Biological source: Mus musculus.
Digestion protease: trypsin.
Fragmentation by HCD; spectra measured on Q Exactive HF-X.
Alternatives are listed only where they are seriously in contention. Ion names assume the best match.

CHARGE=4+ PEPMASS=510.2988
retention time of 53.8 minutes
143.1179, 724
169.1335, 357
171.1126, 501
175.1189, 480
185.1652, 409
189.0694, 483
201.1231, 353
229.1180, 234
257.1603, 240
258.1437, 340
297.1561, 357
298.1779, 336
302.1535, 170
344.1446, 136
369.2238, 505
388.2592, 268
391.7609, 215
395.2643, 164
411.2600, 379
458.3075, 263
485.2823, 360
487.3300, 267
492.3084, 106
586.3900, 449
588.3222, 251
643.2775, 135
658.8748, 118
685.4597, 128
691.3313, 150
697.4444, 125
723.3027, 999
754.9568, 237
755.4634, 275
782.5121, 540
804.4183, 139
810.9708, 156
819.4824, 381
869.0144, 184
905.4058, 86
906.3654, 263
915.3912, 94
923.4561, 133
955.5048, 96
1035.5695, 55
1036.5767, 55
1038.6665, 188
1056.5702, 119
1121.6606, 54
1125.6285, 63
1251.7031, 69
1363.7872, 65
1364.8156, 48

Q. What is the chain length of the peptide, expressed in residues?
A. It contains 19 residues.

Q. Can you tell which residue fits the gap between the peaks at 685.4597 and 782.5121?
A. Gap of 97.0524 observed, consistent with residue mass 97.0528 for proline (P).

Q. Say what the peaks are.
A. 388.2592 is y3; 487.3300 is y4; 586.3900 is y5; 685.4597 is y6; 782.5121 is y7; 391.7609 is y7²⁺; 1038.6665 is y10; 697.4444 is y13²⁺; 754.9568 is y14²⁺; 819.4824 is y15²⁺; 869.0144 is y16²⁺; 189.0694 is b2; 302.1535 is b3; 257.1603 is y2-H2O; 258.1437 is y2-NH3; 810.9708 is y15-NH3²⁺; 344.1446 is int(VED); 395.2643 is int(PVVV); 755.4634 is y14²⁺ M+1

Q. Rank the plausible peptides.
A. MGLVEDLNKGAKPVVVLQK
Est. probability: 0.99

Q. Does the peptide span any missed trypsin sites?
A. Missed sites: 1, after K9.